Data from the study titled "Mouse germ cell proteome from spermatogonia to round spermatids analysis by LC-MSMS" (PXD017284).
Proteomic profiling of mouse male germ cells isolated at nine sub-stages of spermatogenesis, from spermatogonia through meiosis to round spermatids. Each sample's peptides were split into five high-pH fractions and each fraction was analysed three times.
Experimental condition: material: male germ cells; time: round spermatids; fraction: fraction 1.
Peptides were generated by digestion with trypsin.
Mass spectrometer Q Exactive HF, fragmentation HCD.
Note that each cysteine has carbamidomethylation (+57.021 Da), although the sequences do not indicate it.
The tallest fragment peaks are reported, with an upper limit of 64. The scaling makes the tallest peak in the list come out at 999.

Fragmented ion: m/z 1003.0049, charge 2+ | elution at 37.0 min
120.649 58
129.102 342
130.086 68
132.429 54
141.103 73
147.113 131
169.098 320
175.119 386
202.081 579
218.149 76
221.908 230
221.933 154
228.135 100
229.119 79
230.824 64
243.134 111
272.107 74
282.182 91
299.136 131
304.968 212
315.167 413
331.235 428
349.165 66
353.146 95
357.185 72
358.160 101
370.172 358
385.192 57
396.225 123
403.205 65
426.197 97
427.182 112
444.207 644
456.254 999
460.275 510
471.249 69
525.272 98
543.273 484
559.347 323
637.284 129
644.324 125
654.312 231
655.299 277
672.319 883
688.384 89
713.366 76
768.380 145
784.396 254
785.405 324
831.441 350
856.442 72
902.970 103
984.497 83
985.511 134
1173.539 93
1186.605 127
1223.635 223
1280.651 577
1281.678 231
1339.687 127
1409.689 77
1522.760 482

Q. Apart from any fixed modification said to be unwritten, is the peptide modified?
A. No reportable modification.

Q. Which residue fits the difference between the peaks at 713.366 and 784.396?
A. The gap equals 71.030 and corresponds to alanine (A), which has a residue mass of 71.037.

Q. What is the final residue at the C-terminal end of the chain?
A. That is arginine (R).

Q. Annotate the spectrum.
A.
175.119  y1 +R
456.254  y4 +PPS
713.366  y6 +QE
784.396  y7 +A
1223.635  y11
1280.651  y12 +G
1522.760  y14 +NQ
202.081  b2 +SN
299.136  b3 +P
370.172  b4 +A
353.146  b4-NH3
282.182  int PAI
396.225  int NPAI
426.197  int AQEP

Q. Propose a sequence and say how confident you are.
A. SNPAINQGPQTIAQEPPSR (99%)

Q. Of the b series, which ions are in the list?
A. b2, b3 and b4.

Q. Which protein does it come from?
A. Uncharacterized protein NG8 (NG8, O70357), residues 25 to 43.